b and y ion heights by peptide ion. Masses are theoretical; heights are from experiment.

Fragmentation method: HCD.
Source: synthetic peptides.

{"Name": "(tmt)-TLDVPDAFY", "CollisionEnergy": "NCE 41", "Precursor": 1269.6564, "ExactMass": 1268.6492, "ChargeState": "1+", "peakList": [[331.218, 21, "b1"], [444.302, 11, "b2"], [559.329, 100, "b3"], [658.397, 3, "b4"], [870.477, 3, "b6"]]}

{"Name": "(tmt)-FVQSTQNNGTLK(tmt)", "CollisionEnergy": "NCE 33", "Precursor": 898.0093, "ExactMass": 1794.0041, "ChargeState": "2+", "peakList": [[376.276, 94, "y1"], [377.239, 100, "b1"], [476.307, 82, "b2"], [489.360, 36, "y2"], [590.407, 13, "y3"], [604.366, 67, "b3"], [647.429, 37, "y4"], [691.398, 27, "b4"], [761.472, 24, "y5"], [792.445, 24, "b5"], [875.515, 36, "y6"], [920.504, 20, "b6"], [1003.573, 22, "y7"], [1034.547, 18, "b7"], [1104.621, 17, "y8"], [1148.590, 14, "b8"], [1191.653, 41, "y9"], [1205.611, 7, "b9"], [1306.659, 14, "b10"], [1319.712, 24, "y10"], [1418.780, 19, "y11"], [1419.743, 18, "b11"]]}

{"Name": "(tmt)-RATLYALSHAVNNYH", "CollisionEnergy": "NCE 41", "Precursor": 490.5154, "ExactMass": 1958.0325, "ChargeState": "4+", "peakList": [[156.077, 100, "y1"], [193.639, 2, "b1²⁺"], [279.682, 4, "b3²⁺"], [319.140, 13, "y2"], [336.224, 9, "b4²⁺"], [386.271, 4, "b1"], [414.910, 18, "b9³⁺"], [417.755, 39, "b5²⁺"], [427.699, 1, "y7²⁺"], [433.183, 4, "y3"], [438.589, 8, "b10³⁺"], [453.274, 74, "b6²⁺"], [471.612, 1, "b11³⁺"], [509.626, 5, "b12³⁺"], [509.816, 51, "b7²⁺"], [547.226, 7, "y4"], [553.332, 85, "b8²⁺"], [558.356, 1, "b3"], [621.861, 6, "b9²⁺"], [646.294, 4, "y5"], [657.380, 4, "b10²⁺"], [671.440, 5, "b4"], [717.331, 4, "y6"], [834.503, 9, "b5"], [905.541, 19, "b6"], [1018.625, 4, "b7"], [1105.657, 6, "b8"]]}

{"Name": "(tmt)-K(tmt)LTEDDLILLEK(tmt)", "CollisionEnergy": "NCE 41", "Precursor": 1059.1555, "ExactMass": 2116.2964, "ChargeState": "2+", "peakList": [[376.276, 100, "y1"], [505.318, 34, "y2"], [580.832, 87, "b6²⁺"], [587.428, 69, "b1"], [618.402, 48, "y3"], [637.374, 50, "b7²⁺"], [693.916, 14, "b8²⁺"], [731.486, 17, "y4"], [801.560, 13, "b3"], [957.655, 18, "y6"], [1045.629, 33, "b5"], [1160.656, 86, "b6"], [1273.740, 17, "b7"], [1386.824, 33, "b8"], [1499.909, 15, "b9"]]}

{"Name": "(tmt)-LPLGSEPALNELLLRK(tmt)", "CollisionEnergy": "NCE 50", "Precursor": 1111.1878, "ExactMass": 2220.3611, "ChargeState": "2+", "peakList": [[343.254, 100, "b1"], [376.276, 59, "y1"], [440.307, 13, "b2"], [532.377, 8, "y2"], [553.391, 7, "b3"], [645.461, 5, "y3"], [697.445, 5, "b5"], [826.487, 8, "b6"], [871.629, 11, "y5"], [994.577, 4, "b8"], [1000.672, 3, "y6"], [1114.715, 3, "y7"], [1227.799, 2, "y8"], [1395.889, 8, "y10"]]}

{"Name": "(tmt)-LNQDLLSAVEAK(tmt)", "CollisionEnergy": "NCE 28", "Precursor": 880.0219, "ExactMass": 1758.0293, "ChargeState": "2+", "peakList": [[343.254, 56, "b1"], [376.276, 50, "y1"], [447.313, 79, "y2"], [457.297, 19, "b2"], [576.355, 40, "y3"], [585.356, 12, "b3"], [675.424, 33, "y4"], [700.383, 100, "b4"], [708.898, 5, "y11²⁺"], [746.461, 26, "y5"], [813.467, 34, "b5"], [833.493, 61, "y6"], [926.551, 45, "b6"], [946.577, 31, "y7"], [1013.583, 16, "b7"], [1059.661, 65, "y8"], [1084.620, 23, "b8"], [1174.688, 15, "y9"], [1183.688, 22, "b9"], [1302.747, 7, "y10"], [1312.731, 27, "b10"], [1383.768, 10, "b11"], [1416.790, 14, "y11"]]}

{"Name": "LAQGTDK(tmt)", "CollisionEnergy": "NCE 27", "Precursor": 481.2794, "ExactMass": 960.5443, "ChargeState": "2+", "peakList": [[185.128, 25, "b2"], [313.187, 24, "b3"], [325.190, 3, "y4²⁺"], [370.208, 5, "b4"], [376.276, 36, "y1"], [389.219, 68, "y5²⁺"], [424.737, 20, "y6²⁺"], [491.303, 46, "y2"], [592.350, 31, "y3"], [649.372, 100, "y4"], [777.430, 12, "y5"], [848.468, 4, "y6"]]}

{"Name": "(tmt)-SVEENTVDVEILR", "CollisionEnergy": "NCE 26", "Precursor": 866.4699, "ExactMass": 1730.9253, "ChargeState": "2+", "peakList": [[175.119, 30, "y1"], [288.203, 6, "y2"], [317.202, 20, "b1"], [401.287, 25, "y3"], [416.271, 20, "b2"], [530.330, 5, "y4"], [545.313, 24, "b3"], [629.398, 100, "y5"], [674.356, 16, "b4"], [744.425, 7, "y6"], [788.399, 7, "b5"], [843.493, 6, "y7"], [889.446, 6, "b6"], [944.541, 4, "y8"], [988.515, 7, "b7"], [1058.584, 7, "y9"], [1103.542, 38, "b8"], [1187.627, 6, "y10"], [1316.669, 4, "y11"], [1415.738, 2, "y12"], [1444.737, 1, "b11"]]}

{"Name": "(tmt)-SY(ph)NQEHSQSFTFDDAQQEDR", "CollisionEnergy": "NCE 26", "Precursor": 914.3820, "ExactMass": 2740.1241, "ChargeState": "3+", "peakList": [[175.119, 51, "y1"], [290.146, 18, "y2"], [419.188, 13, "y3"], [534.721, 96, "b6²⁺"], [547.247, 28, "y4"], [578.237, 73, "b7²⁺"], [642.266, 100, "b8²⁺"], [675.306, 15, "y5"], [685.782, 63, "b9²⁺"], [686.294, 49, "y11²⁺"], [746.343, 67, "y6"], [759.317, 37, "b10²⁺"], [802.333, 15, "b4"], [809.840, 27, "b11²⁺"], [837.356, 13, "y14²⁺"], [861.370, 59, "y7"], [905.885, 65, "y15²⁺"], [931.376, 59, "b5"], [940.888, 49, "b13²⁺"], [976.397, 34, "y8"], [998.402, 62, "b14²⁺"], [1068.435, 20, "b6"], [1123.465, 30, "y9"], [1224.513, 70, "y10"], [1371.581, 33, "y11"], [1458.613, 43, "y12"], [1586.672, 11, "y13"], [1673.704, 28, "y14"]]}

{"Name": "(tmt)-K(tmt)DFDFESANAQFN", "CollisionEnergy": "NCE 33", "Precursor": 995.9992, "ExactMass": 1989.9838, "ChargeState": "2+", "peakList": [[133.061, 19, "y1"], [280.129, 21, "y2"], [408.188, 4, "y3"], [479.225, 2, "y4"], [587.428, 8, "b1"], [620.834, 29, "b6²⁺"], [664.350, 31, "b7²⁺"], [699.869, 40, "b8²⁺"], [702.455, 17, "b2"], [756.890, 100, "b9²⁺"], [792.409, 77, "b10²⁺"], [849.523, 3, "b3"], [856.438, 42, "b11²⁺"], [929.972, 5, "b12²⁺"], [964.550, 21, "b4"], [1111.619, 4, "b5"], [1240.661, 9, "b6"], [1327.693, 5, "b7"], [1398.731, 5, "b8"], [1512.773, 7, "b9"], [1583.811, 4, "b10"]]}

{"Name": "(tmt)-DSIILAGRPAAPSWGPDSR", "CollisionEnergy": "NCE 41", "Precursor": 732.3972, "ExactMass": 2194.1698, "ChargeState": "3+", "peakList": [[175.119, 19, "y1"], [262.151, 100, "y2"], [345.197, 16, "b1"], [432.229, 16, "b2"], [474.231, 2, "y4"], [528.324, 9, "b8²⁺"], [531.252, 5, "y5"], [545.313, 34, "b3"], [612.369, 2, "b10²⁺"], [647.888, 4, "b11²⁺"], [658.397, 33, "b4"], [696.414, 1, "b12²⁺"], [717.331, 4, "y6"], [739.930, 6, "b13²⁺"], [771.481, 15, "b5"], [804.363, 4, "y7"], [825.939, 2, "y16²⁺"], [832.970, 2, "b14²⁺"], [842.518, 7, "b6"], [861.480, 3, "b15²⁺"], [899.540, 4, "b7"], [901.416, 13, "y8"], [925.997, 5, "y18²⁺"], [967.520, 5, "b17²⁺"], [972.453, 2, "y9"], [1140.543, 16, "y11"]]}

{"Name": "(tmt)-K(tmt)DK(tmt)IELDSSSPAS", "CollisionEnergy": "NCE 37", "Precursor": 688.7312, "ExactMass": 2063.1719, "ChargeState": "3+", "peakList": [[106.050, 4, "y1"], [177.087, 8, "y2"], [274.140, 67, "y3"], [294.218, 1, "b1²⁺"], [351.731, 17, "b2²⁺"], [361.172, 7, "y4"], [530.360, 13, "b3²⁺"], [586.902, 13, "b4²⁺"], [587.428, 10, "b1"], [651.423, 40, "b5²⁺"], [702.455, 23, "b2"], [707.965, 12, "b6²⁺"], [765.479, 100, "b7²⁺"], [808.995, 27, "b8²⁺"], [852.511, 28, "b9²⁺"], [896.027, 18, "b10²⁺"]]}

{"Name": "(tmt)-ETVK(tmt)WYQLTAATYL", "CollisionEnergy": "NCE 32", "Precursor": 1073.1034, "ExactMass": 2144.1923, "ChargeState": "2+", "peakList": [[295.165, 9, "y2"], [359.213, 9, "b1"], [460.260, 5, "b2"], [559.329, 3, "b3"], [697.398, 55, "b7²⁺"], [753.940, 53, "b8²⁺"], [804.464, 68, "b9²⁺"], [839.982, 76, "b10²⁺"], [875.501, 100, "b11²⁺"], [916.587, 10, "b4"], [926.024, 68, "b12²⁺"], [1007.556, 11, "b13²⁺"], [1265.729, 5, "b6"]]}

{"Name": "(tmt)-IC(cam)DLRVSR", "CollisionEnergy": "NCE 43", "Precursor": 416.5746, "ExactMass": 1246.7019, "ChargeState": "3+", "peakList": [[175.119, 28, "y1"], [259.164, 6, "y4²⁺"], [262.151, 17, "y2"], [315.706, 100, "y5²⁺"], [343.254, 24, "b1"], [361.219, 37, "y3"], [373.219, 1, "y6²⁺"], [444.252, 3, "b5²⁺"], [453.235, 3, "y7²⁺"], [503.285, 13, "b2"], [618.312, 35, "b3"], [731.396, 2, "b4"]]}